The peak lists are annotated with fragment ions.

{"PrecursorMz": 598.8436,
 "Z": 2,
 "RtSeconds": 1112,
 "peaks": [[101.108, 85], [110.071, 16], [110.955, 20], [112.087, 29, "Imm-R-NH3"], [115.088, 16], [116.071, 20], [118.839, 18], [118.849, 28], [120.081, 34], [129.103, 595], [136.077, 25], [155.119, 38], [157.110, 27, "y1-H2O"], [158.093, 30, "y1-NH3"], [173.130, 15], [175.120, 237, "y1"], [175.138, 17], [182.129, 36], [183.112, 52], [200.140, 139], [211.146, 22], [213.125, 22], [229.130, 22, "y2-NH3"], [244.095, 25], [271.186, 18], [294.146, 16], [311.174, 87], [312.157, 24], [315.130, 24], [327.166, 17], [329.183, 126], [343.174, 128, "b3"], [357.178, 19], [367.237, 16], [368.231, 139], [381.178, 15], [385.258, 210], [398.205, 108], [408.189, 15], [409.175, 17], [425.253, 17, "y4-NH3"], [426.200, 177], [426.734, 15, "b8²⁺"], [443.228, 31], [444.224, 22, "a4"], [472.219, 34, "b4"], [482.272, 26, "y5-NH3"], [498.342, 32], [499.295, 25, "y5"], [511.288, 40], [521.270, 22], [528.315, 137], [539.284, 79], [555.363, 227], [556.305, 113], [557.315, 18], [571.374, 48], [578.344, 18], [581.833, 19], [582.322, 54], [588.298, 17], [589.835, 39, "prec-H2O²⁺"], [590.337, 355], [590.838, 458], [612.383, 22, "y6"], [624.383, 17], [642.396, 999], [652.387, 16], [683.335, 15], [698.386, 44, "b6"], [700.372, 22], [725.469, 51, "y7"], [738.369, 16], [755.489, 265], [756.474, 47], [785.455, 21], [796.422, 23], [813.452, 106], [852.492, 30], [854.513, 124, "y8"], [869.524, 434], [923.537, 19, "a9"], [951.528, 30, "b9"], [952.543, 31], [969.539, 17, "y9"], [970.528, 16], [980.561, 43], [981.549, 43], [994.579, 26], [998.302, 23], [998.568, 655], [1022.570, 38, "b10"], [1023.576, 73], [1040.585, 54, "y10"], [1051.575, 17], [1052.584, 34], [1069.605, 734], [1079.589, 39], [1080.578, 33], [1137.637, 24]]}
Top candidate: RADELLGPVAR, 0.99
Chemical formula: C51H89N17O16; Error: +4.4 ppm; Backbone bonds with an ion: 9 of 10; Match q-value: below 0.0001; Protein match: Glycoside hydrolase family 57 N-terminal domain-containing protein (DVU_2472, Q728Y0); Position in protein: 640-650; Observed mass: 1195.673 Da; Order not fixed by the main ion series: G7-P8

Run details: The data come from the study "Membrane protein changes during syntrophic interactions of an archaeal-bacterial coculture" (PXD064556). The study covers Nitratidesulfovibrio vulgaris str. Hildenborough and Methanococcus maripaludis S2. Experimental condition: material: whole cells; medium: CCMA medium, anaerobic, 37 °C; time: stationary phase. Proteins were digested with trypsin. The peptide ions were fragmented by HCD; the mass spectrometer was Orbitrap Exploris 480.